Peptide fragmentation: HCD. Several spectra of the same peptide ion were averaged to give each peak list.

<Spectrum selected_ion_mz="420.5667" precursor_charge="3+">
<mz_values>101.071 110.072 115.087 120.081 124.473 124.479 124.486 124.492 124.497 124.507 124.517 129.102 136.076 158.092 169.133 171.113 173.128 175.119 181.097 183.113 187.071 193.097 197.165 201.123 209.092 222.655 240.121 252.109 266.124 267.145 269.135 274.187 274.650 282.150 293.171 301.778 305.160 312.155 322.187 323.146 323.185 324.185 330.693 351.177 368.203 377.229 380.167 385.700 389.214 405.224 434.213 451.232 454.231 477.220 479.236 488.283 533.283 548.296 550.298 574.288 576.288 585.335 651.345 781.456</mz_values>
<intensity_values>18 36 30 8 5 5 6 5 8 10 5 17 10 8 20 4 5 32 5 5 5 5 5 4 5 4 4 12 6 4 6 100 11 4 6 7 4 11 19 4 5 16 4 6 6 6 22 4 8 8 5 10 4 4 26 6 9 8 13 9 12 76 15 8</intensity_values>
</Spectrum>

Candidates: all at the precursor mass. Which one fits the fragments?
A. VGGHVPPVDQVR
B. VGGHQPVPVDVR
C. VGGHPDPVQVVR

B
Series b and y, matched ions: 3 for A, 11 for B and 3 for C.

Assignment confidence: 0.99
Assigned peaks: 274.187 [y2] | 585.335 [y5] | 110.072 [immonium H] | 175.119 [y1] | 479.236 [b5] | 380.167 [GGHQ internal] | 101.071 [immonium Q] | 129.102 [a2] | 252.109 [GGH internal] | 576.288 [b6] | 312.155 [PVD internal] | 781.456 [y7] | 389.214 [y3] | 548.296 [a6] | 158.092 [y1-NH3] | 351.177 [b4] | 488.283 [y4] | 293.171 [y5++] | 266.124 [HQ internal] | 323.185 [a4] | 240.121 [b5++] | 323.146 [GHQ internal]